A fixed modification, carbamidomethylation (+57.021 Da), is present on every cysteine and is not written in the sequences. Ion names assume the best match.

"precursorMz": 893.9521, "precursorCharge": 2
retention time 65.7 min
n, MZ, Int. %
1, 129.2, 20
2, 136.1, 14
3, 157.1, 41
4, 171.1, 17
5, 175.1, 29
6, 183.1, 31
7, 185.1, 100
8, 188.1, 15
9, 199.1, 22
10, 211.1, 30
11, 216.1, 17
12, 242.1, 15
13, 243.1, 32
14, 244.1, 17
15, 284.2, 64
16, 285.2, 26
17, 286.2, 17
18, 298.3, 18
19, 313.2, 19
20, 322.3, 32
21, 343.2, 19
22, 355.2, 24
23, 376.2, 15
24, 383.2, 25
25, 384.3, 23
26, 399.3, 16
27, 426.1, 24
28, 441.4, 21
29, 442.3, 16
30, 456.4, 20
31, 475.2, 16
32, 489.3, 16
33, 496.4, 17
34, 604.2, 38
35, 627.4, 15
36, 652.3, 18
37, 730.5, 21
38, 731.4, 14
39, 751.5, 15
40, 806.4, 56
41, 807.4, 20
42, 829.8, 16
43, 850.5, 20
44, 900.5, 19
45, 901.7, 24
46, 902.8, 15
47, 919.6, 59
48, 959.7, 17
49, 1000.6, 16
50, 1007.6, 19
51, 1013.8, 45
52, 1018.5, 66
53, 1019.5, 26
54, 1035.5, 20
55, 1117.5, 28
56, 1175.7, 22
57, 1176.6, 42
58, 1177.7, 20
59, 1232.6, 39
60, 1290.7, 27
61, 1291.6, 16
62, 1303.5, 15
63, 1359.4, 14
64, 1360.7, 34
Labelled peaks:
175.1 → y1 +R
604.2 → y4 +YHE
806.4 → y6 +SD
919.6 → y7 +I
1018.5 → y8 +V
1117.5 → y9 +V
1232.6 → y10 +D
1303.5 → y11 +A
1360.7 → y12 +G
185.1 → b2 +AL
298.3 → b3 +L
652.3 → b7-H2O
850.5 → b9-H2O
157.1 → a2
399.3 → a4
136.1 → imm. Y
807.4 → y6 isotope
1019.5 → y8 isotope
Peptide call: ALLEGADVVISDYHER (confidence 0.99)
Mods: none | Molecular formula: C78H123N21O27 | Bond coverage: 11 of 15 | Protein match: Short-chain dehydrogenase/reductase SDR (MSMEI_5851, I7GFZ0) | Order taken from the database: A1-L2, S11-D12, Y13-E15

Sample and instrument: The sample was prepared from Mycolicibacterium smegmatis. Cells grown in 7H9 to OD600 0.8, lysed by lysozyme, bead-beating and sonication; proteins run briefly on SDS-PAGE, in-gel trypsin digestion; nanoLC on Orbitrap Fusion, HCD, label-free. Experimental condition: material: whole cells; medium: Middlebrook 7H9; time: mid-exponential phase (OD600 0.8); genotype: wild type. Protein cleavage by trypsin. Which instrument? Orbitrap Fusion. Expect fragment mass errors of up to 0.5 m/z.